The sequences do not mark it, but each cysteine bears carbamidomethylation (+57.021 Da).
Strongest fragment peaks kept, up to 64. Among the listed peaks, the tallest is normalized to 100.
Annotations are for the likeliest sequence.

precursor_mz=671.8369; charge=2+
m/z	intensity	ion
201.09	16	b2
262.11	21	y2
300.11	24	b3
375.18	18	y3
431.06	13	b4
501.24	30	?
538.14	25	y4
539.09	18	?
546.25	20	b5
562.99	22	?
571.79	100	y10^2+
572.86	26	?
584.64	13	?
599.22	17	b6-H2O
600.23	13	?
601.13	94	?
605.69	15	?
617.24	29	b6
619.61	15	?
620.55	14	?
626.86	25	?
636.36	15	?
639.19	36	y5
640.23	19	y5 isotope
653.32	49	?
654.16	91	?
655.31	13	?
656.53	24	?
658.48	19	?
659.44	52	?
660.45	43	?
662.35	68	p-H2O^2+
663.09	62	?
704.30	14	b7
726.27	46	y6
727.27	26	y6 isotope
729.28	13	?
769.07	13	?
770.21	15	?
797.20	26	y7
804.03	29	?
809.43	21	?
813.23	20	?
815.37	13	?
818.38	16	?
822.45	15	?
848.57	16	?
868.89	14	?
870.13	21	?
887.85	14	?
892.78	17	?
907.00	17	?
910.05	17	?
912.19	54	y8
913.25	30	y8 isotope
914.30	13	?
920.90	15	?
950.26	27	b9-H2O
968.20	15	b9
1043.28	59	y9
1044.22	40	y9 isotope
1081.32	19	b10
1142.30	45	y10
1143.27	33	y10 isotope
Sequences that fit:
#1 SIVMDASTYLSR 99%
Modified residues: none
Molecular formula: C57H95N15O20S
Theoretical neutral mass: 1341.6599 Da
Precursor mass error: -0.4 ppm
Matched intensity: 47%
Backbone bonds with an ion: 9 of 11
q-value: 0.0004
Protein match: Acyl-coenzyme A oxidase (KP509_03G028100, A0A8T2V624)
Residues whose order the peaks leave open: S1-I2, S11-R12

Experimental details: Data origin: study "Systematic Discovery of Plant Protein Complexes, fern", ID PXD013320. The sample material stems from Ceratopteris richardii. Frozen fronds powdered, extracted in Tris/NaCl/NP40 buffer, fractionated by SEC (BioSep SEC-s4000), SP3 bead digestion with trypsin, C18 desalting, Orbitrap Fusion data-dependent CID, 75 min gradient. The sample: run type: fraction series; material: frond extract; extract: native extract, size exclusion chromatography. The proteins underwent trypsin digestion. MS used: Orbitrap Fusion. Low-resolution MS/MS; allow 0.5 m/z on fragment masses.